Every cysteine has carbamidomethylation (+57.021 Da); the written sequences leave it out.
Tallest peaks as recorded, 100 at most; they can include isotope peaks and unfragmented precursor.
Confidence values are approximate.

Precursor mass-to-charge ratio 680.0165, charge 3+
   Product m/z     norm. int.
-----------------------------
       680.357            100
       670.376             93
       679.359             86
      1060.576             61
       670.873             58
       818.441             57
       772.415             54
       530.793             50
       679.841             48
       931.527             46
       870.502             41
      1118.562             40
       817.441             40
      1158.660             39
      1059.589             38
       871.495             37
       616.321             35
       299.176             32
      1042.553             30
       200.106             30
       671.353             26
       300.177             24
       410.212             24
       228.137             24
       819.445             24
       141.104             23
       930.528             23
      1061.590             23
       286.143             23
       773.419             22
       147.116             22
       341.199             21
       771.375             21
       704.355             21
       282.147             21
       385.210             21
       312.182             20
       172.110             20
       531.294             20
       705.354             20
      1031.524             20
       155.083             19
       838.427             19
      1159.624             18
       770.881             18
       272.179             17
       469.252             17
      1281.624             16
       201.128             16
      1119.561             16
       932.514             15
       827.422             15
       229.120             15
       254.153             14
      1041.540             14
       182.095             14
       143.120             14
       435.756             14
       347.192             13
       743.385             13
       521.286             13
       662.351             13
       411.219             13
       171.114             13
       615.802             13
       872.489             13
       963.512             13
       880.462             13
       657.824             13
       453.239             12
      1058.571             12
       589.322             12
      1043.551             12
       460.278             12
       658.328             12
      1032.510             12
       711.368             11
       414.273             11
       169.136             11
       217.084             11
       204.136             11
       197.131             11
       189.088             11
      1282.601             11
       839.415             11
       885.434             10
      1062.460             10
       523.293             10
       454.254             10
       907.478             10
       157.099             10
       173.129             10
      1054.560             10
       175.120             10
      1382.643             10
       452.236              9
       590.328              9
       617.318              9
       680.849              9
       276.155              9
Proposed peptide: VGIDLGTTYSCVGVFQHGK
ID confidence: confident, 99%
Formula: C90H140N24O28S
Matched intensity: 16%
From protein: Heat shock cognate 71 kDa protein (HSPA8, P11142)
Protein positions: 7-25
Measured neutral mass: 2037.028 Da
Cleavage: one end was not made by the enzyme
Order taken from the database: V1-G2, I3-D4, G6-T7, C11-V12, G13-V14
Ions assigned: y1 (147.116) | y2 (204.136) | y3 (341.199) | y4 (469.252) | y5 (616.321) | y7 (772.415) | y9 (1031.524) | y10 (1118.562) | y11 (1281.624) | y12 (1382.643) | y14 2+ (770.881) | y15 2+ (827.422) | b2 (157.099) | b4 (385.210) | y4-NH3 (452.236) | y5 iso1 (617.318) | y7 iso1 (773.419) | y10 iso1 (1119.561)

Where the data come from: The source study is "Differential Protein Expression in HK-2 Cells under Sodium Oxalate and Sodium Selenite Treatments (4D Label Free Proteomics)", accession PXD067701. Organism of origin: Homo sapiens. Sample details: strain: HK-2; material: cells. The proteins underwent trypsin digestion. MS instrument: Q Exactive | fragmentation: HCD.